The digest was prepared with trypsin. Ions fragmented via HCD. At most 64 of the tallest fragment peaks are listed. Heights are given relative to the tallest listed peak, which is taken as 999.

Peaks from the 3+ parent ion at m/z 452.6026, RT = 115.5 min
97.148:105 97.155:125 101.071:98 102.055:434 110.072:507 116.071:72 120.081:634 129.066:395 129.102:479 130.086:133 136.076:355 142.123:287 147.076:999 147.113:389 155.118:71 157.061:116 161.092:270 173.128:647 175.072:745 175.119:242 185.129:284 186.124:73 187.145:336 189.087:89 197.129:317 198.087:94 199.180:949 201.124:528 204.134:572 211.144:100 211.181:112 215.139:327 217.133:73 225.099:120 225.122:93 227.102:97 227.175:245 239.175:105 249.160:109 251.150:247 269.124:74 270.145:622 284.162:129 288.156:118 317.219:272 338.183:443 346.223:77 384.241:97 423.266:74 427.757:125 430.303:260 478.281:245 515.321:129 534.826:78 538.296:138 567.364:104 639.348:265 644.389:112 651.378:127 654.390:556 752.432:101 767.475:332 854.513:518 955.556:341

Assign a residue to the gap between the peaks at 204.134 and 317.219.
The spacing of 113.085 matches leucine or isoleucine (L/I), whose residue mass is 113.084.

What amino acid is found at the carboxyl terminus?
K (lysine).

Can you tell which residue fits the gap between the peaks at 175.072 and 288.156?
The gap equals 113.084 and corresponds to leucine or isoleucine (L/I), which has a residue mass of 113.084.

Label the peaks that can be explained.
147.076 = a2 | 199.180 = int. LL-CO | 175.072 = b2 | 173.128 = int. SL-CO | 270.145 = b3-H2O | 204.134 = y2 | 654.390 = y6 | 201.124 = int. SL | 854.513 = y8 | 110.072 = H immonium | 129.102 = y1-H2O | 338.183 = int. LSH | 147.113 = y1 | 955.556 = y9 | 187.145 = int. LT-CO | 767.475 = y7 | 215.139 = int. LT | 197.129 = int. LT-H2O | 317.219 = y3 | 161.092 = int. TS-CO | 430.303 = y4 | 251.150 = int. HL | 227.175 = int. LL | 478.281 = y9(2+) | 130.086 = y1-NH3 | 427.757 = y8(2+) | 225.099 = int. SH | 288.156 = b3 | 157.061 = b2-H2O | 567.364 = y5 | 384.241 = y7(2+) | 189.087 = int. TS | 534.826 = y10(2+) | 186.124 = y2-H2O

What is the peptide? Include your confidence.
SSLLTSLSHLLGK
Reliability: secure

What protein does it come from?
Gasdermin-A2 (Gsdma2, Q32M21), residues 278 to 290 (not unique: other genes encoding it, 2).

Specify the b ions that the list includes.
b2 and b3.

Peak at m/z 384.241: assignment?
m/z 384.241, ion y7(2+), the last 7 residues (LSHLLGK), charge 2+.

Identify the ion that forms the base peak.
Ion a2 is the peak at m/z 147.076: the first 2 residues (SS), charge 1+, minus CO.